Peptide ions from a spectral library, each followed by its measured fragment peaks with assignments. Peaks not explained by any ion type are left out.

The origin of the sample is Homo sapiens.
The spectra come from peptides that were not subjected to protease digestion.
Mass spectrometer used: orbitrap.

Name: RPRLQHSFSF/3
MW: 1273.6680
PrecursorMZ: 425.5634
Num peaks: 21
120.081 100 Imm-F
166.087 39 y1+
205.635 1 b3++
235.108 5 y2-H2O+
253.119 12 y2+
506.321 2 b4-NH3+
523.347 2 b4+
623.411 5 a5+
634.379 15 b5-NH3+
651.405 13 b5+
760.469 66 a6+
771.437 13 b6-NH3+
788.458 56 b6+
847.502 46 a7+
857.486 45 b7-H2O+
875.496 50 b7+
994.570 65 a8+
1022.566 13 b8+
1081.602 18 a9+
1091.586 9 b9-H2O+
1109.593 5 b9+
How sure: very high

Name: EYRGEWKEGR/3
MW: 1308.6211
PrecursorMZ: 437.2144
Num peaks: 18
136.076 46 Imm-Y
158.093 25 y1-NH3+
175.120 100 y1+
232.141 30 y2+
338.184 11 y5++
343.175 8 y3-H2O+
361.184 65 y3+
478.244 6 a4+
488.226 10 b4-H2O+
489.279 34 y4+
506.237 8 b4+
607.285 33 a5+
617.269 26 b5-H2O+
635.279 47 b5+
675.365 6 y5+
793.368 17 a6+
821.367 9 b6+
1180.589 17 y9+
How sure: very high

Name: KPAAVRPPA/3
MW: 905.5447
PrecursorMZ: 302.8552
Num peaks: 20
169.098 12 y2-H2O+
187.108 39 y2+
226.156 21 b2+
240.135 24 int PAA
279.182 14 b3-H2O+
284.161 32 y3+
297.194 19 b3+
339.203 5 int PAAV
368.230 24 b4+
398.253 10 int AAVR
423.236 6 y4-NH3+
440.263 48 y4+
495.305 84 int PAAVR
539.332 27 y5+
592.358 100 int PAAVRP
606.372 20 b6-NH3+
610.367 14 y6+
623.401 52 b6+
703.426 30 b7-NH3+
720.452 52 b7+
How sure: very high

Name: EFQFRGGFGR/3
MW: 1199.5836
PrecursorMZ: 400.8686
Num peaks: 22
120.081 100 Imm-F
157.109 3 y1-H2O+
158.093 10 y1-NH3+
175.120 21 y1+
215.115 4 y2-NH3+
232.141 7 y2+
249.124 11 a2+
259.109 9 b2-H2O+
276.134 3 int FQ
379.210 4 y3+
383.186 3 b6++
387.167 2 b3-H2O+
436.231 6 y4+
476.227 2 y5-NH3+
493.253 33 y5+
632.329 23 y6-NH3+
649.355 20 y6+
779.396 9 y7-NH3+
796.422 64 y7+
907.457 78 y8-NH3+
924.482 52 y8+
1071.551 14 y9+
How sure: very high

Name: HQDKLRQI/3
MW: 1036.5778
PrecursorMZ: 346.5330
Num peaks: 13
246.123 11 b4-H2O++
248.115 9 b2-H2O+
249.099 26 b2-NH3+
266.126 49 b2+
363.142 32 b3-H2O+
381.153 33 b3+
389.720 24 b6++
399.236 28 y3-NH3+
416.263 100 y3+
512.321 15 y4-NH3+
529.347 84 y4+
882.518 16 y7-H2O+
889.473 12 b7-NH3+
How sure: very high

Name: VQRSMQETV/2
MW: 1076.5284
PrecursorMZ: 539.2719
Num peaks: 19
201.124 12 y2-H2O+
219.135 34 y2+
228.135 10 b2+
384.237 12 b3+
471.268 11 b4+
503.242 8 int QRSM
574.314 27 a5+
602.309 52 b5+
702.374 37 a6+
713.339 6 b6-NH3+
730.369 75 b6+
831.417 100 a7+
850.411 14 y7+
859.411 87 b7+
932.465 18 a8+
942.449 14 b8-H2O+
960.460 14 b8+
961.450 6 y8-NH3+
978.471 11 y8+
How sure: very high